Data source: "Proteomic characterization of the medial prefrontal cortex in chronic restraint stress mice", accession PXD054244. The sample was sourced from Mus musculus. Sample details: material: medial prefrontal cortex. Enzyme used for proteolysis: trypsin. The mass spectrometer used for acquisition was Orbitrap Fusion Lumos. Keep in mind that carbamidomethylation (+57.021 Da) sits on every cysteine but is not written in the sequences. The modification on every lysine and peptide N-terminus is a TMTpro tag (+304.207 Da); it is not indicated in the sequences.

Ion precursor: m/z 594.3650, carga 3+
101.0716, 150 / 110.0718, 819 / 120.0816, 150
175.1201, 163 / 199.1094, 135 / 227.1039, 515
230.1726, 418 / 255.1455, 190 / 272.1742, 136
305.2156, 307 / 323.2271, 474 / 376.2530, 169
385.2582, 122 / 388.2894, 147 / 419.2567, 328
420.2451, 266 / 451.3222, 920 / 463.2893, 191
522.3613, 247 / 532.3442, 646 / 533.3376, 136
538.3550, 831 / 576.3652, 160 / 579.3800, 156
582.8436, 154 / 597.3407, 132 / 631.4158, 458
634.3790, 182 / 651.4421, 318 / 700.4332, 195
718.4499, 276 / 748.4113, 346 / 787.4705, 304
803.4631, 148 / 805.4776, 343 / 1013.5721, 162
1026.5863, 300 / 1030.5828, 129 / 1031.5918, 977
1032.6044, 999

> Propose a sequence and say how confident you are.
NIVSSPEVISK - very strong, 99%

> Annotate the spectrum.
y1 451.3222 | y2 538.3550 | b2 532.3442 | b3 631.4158 | b5 805.4776 | b1 419.2567 | y3 651.4421 | whole tag 305.2156 | b5-H2O 787.4705 | b4 718.4499 | b4-H2O 700.4332 | b7-H2O 1013.5721

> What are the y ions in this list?
y1, y2 and y3.

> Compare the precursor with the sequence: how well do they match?
Theoretical m/z 594.3603; mass error +7.9 ppm.

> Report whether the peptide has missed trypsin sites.
It has none.